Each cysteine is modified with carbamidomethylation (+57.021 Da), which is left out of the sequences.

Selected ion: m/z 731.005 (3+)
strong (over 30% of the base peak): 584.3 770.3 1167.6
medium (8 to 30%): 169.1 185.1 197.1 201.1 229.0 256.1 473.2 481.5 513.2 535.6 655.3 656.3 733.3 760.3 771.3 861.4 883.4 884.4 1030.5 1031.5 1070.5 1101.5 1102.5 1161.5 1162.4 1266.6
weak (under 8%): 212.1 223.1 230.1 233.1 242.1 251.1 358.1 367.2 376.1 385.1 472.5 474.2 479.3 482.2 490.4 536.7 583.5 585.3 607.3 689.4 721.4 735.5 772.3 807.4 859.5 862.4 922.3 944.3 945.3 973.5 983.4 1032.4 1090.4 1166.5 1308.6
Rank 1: MPPYDEQTQAFIDAAQEAR[+10.0083]
How sure: almost certain
Formula: C88[13C]6H141N21[15N]4O33S | Theoretical neutral mass: 2189.9927 Da | Share of listed intensity explained: 55% | Protein match: Glucosidase 2 subunit beta (PRKCSH, P14314) | Location: 356-374 | Measured neutral mass: 2189.993 Da | Order taken from the database: M1-P2, P3-E6, T8-Q9
Labelled peaks: 185.1 is y1, 201.1 is a2, 229.0 is b2, 256.1 is y2, 385.1 is y3, 513.2 is y4, 584.3 is y5, 585.3 is y5 iso1, 655.3 is y6, 656.3 is y6 iso1, 733.3 is b6, 770.3 is y7, 771.3 is y7 iso1, 861.4 is b7, 862.4 is b7 iso1, 883.4 is y8, 884.4 is y8 iso1, 944.3 is b8-H2O, 1030.5 is y9 or y18²⁺, 1090.4 is b9, 1101.5 is y10, 1102.5 is y10 iso1, 1161.5 is b10, 1308.6 is b11

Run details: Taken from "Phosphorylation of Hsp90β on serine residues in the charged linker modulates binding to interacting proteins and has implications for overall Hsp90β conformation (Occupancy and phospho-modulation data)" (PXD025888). This one is from Homo sapiens. Data were collected on Orbitrap Fusion. Expect fragment mass errors of up to 0.5 m/z.